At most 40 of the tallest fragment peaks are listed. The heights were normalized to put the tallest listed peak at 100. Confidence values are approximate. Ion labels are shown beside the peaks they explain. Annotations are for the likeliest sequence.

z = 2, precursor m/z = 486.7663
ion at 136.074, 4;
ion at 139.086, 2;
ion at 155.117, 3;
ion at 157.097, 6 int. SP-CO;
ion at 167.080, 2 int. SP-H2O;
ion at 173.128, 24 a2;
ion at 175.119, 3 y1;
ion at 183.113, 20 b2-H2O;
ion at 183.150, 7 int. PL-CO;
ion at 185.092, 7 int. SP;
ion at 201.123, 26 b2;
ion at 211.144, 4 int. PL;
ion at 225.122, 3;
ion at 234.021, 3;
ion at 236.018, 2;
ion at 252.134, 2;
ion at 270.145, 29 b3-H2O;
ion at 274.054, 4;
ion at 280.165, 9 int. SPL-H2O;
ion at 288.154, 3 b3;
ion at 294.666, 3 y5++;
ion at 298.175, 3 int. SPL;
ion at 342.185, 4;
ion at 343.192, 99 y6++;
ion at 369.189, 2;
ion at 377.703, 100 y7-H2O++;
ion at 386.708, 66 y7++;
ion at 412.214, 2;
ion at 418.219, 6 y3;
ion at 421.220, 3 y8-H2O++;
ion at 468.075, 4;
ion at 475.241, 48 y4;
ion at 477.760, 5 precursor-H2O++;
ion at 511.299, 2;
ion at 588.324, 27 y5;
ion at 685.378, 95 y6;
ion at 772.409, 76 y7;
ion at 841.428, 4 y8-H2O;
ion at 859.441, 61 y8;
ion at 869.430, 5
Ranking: {"LSSPLGGWR": "very strong"}
Mods: none
Chemical formula: C44H69N13O12
Explained intensity: 94%
Observed mass: 971.518 Da

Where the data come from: The material is from Schizosaccharomyces pombe. The sample: strain: h- cwf28-TAP::KanMX4; genotype: Cwf28 C-terminally TAP-tagged; material: tandem affinity purification eluate from cells; treatment: bait: Cwf28-TAP; medium: YE + 5S, 32 °C; extract: tandem affinity purification, tryptic digest. Protein cleavage by trypsin. Precursors were fragmented using HCD; instrument: LTQ Orbitrap Elite.